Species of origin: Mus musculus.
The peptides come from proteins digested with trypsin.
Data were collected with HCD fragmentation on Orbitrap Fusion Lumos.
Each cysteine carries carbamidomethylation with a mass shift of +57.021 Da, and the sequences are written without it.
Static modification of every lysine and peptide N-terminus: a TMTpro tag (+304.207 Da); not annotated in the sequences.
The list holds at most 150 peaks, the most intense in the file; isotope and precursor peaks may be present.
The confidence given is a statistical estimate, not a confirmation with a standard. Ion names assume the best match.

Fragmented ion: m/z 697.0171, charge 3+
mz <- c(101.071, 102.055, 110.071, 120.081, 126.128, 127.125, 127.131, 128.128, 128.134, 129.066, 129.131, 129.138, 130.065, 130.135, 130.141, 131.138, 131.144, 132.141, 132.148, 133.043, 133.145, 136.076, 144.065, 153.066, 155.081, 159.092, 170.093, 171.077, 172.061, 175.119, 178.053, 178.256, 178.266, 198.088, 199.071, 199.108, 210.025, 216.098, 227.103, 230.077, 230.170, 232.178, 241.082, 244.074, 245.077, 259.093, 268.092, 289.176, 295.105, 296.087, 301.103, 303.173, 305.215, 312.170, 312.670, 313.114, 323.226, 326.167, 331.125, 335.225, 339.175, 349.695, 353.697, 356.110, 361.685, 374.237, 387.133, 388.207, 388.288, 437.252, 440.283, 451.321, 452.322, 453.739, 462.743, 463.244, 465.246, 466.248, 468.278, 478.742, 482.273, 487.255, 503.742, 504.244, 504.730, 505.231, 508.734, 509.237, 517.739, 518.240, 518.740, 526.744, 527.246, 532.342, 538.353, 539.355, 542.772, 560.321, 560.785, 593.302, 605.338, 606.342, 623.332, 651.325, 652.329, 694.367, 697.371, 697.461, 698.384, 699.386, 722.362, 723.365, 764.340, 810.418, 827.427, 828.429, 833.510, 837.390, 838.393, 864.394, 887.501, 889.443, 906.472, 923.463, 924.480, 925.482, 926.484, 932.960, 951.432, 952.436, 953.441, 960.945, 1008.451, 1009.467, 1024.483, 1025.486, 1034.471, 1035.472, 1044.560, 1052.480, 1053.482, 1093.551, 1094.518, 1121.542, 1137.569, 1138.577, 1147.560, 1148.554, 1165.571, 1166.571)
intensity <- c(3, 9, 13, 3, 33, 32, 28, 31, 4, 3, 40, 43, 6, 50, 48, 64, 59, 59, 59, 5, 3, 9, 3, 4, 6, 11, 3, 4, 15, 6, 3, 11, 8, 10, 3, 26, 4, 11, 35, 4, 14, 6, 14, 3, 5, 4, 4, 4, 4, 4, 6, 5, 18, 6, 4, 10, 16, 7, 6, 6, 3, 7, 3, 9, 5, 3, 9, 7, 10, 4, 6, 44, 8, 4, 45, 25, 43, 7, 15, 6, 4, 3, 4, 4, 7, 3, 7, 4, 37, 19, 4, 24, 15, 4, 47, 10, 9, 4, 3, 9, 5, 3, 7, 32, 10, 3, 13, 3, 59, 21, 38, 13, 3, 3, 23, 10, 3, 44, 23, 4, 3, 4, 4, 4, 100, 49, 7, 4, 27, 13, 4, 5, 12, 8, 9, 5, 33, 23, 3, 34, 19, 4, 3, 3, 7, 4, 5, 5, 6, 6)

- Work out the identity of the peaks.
  451.321 is y1, 538.353 is y2, 349.695 is y3++, 827.427 is y4, 924.480 is y5, 462.743 is y5++, 465.246 is b1, 651.325 is b2, 722.362 is b3, 837.390 is b4, 951.432 is b5, 1052.480 is b6, 1165.571 is b7, 906.472 is y5-H2O, 453.739 is y5-H2O++, 1034.471 is b6-H2O, 1147.560 is b7-H2O, 437.252 is a1, 623.332 is a2, 694.367 is a3, 1024.483 is a6, 1137.569 is a7, 198.088 is int. NT-H2O, 199.108 is int. PE-CO, 216.098 is int. NT, 227.103 is int. PE, 230.077 is int. DN, 313.114 is int. DNT-H2O, 331.125 is int. DNT, 387.133 is int. PEC, 102.055 is immonium E, 133.043 is immonium C(cam), 159.092 is immonium W, 305.215 is intact tag, 126.128 is reporter ion, 127.125 is reporter ion, 127.131 is reporter ion, 128.128 is reporter ion, 128.134 is reporter ion, 129.131 is reporter ion, 129.138 is reporter ion, 130.135 is reporter ion, 130.141 is reporter ion, 131.138 is reporter ion, 131.144 is reporter ion, 132.141 is reporter ion, 132.148 is reporter ion, 133.145 is reporter ion, 452.322 is y1 13C, 463.244 is y5++ 13C, 466.248 is b1 13C, 539.355 is y2 13C, 652.329 is b2 13C, 723.365 is b3 13C, 828.429 is y4 13C, 838.393 is b4 13C, 925.482 is y5 13C, 926.484 is y5 13C2, 952.436 is b5 13C, 953.441 is b5 13C2, 1025.486 is a6 13C, 1035.472 is b6-H2O 13C, 1053.482 is b6 13C, 1138.577 is a7 13C, 1148.554 is b7-H2O 13C, 1166.571 is b7 13C

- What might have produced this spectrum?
  CWADNTLPECSK
ID confidence: 99%

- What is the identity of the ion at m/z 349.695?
  m/z 349.695 is y3++: the last 3 residues (CSK), charge 2+.

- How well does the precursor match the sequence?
  With a calculated m/z of 697.0161, the error comes to +1.4 ppm.